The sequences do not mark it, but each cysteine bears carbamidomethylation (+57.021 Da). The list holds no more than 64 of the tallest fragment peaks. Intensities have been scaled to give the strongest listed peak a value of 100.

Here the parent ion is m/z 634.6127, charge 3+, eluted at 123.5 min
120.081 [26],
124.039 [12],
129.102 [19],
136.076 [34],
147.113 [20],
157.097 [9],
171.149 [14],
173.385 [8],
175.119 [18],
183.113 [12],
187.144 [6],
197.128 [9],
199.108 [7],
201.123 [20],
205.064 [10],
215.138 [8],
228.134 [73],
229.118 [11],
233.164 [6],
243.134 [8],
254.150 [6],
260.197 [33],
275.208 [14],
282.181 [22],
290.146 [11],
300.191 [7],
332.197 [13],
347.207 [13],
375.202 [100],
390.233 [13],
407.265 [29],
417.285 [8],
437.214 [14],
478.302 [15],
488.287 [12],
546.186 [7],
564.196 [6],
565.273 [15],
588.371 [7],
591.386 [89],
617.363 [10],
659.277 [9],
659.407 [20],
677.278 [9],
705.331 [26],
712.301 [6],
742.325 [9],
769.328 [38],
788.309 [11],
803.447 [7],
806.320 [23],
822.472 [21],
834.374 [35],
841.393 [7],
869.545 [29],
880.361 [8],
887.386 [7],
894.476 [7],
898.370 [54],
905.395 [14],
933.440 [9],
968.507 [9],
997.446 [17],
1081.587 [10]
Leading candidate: GM(+15.99)ETELEVVEGM(+15.99)QFDR [99%]
PTMs: oxidation on M2 and oxidation on M12 | Elemental formula: C78H124N20O31S2 | Precursor error: -1.1 ppm | Share of listed intensity explained: 33% | Order not fixed by the main ion series: G1-M2, E3-E5
Labelled peaks:
mz,ion
898.370,y7
769.328,y6
834.374,y7-CH4SO
705.331,y6-CH4SO
120.081,F immonium
806.320,b7
175.119,y1
997.446,y8
565.273,y4
437.214,y3
905.395,b8
788.309,b7-H2O
290.146,y2
205.064,b2
677.278,b6
933.440,y8-CH4SO
742.325,b7-CH4SO
659.277,b6-H2O
880.361,y7-H2O
887.386,b8-H2O
841.393,b8-CH4SO
546.186,b5-H2O
564.196,b5
712.301,y5

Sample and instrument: Recorded for this sample: organism: human gut microbiota; material: fecal microbes (stool). Digestion enzyme: trypsin. Tandem mass spectra were obtained on Orbitrap Fusion by means of HCD fragmentation.